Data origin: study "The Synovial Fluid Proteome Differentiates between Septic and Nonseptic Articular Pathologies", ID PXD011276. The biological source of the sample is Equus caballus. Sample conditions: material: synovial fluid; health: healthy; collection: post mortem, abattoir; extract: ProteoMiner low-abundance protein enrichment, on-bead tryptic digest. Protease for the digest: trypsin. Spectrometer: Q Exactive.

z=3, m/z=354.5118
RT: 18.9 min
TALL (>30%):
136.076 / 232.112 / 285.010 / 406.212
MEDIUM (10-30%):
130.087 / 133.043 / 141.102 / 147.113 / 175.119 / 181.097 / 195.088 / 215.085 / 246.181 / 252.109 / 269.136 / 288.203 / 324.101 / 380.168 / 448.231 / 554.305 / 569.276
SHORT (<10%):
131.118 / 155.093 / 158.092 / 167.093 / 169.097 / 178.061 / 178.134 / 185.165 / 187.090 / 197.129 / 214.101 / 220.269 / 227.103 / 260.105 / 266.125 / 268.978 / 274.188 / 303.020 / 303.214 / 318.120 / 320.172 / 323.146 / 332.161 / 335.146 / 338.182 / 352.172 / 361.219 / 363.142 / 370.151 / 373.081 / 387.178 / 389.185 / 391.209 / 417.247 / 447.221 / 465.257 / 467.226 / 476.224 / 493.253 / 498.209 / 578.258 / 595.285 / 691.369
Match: GGHQLYC[+57.0215]VK
Probability correct: 98%
Elemental formula: C46H72N14O13S
Calculated mass: 1060.5124 Da
Explained intensity: 42%
Backbone bonds with an ion: 6 of 8
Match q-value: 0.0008
From protein: Complement component C6 (C6, A0A5F5PZ48)
Position in protein: 911-919
Organism: Equus caballus
Measured neutral mass: 1060.514 Da
Ions assigned: 136.076 is imm. Y | 406.212 is y3 | 147.113 is y1 | 130.087 is y1-17 | 252.109 is b3 | 380.168 is b4 | 246.181 is y2 | 569.276 is y4 | 133.043 is imm. C(cam) | 363.142 is b4-17 | 493.253 is b5 | 389.185 is y3-17 | 323.146 is internal GHQ | 476.224 is b5-17 | 465.257 is a5 | 352.172 is a4